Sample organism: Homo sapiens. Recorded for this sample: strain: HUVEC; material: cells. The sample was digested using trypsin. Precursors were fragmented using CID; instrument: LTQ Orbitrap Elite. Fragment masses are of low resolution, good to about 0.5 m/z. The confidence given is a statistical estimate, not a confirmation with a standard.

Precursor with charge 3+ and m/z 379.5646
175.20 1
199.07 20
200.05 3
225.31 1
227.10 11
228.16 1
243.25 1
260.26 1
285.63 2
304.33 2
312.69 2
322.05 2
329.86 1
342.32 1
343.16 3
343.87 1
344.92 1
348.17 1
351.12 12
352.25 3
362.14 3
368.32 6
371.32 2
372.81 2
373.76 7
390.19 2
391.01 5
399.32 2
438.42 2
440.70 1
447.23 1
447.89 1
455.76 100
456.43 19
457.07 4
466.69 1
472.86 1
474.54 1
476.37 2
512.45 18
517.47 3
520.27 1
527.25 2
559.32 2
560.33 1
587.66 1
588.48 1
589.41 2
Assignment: LLLDIRHEK 85%
Modifications: none | Monoisotopic mass: 1135.6713 Da | Share of listed intensity explained: 60% | Bond coverage: 3 of 8 | Protein's organism: Homo sapiens | Stretches of unproven order: D4-K9
What each peak is:
| m/z | ion |
|---|---|
| 399.32 | y6²⁺ |
| 455.76 | y7²⁺ |
| 512.45 | y8²⁺ |
| 227.10 | b2 |
| 199.07 | a2 |
| 373.76 | prec-H2O³⁺ |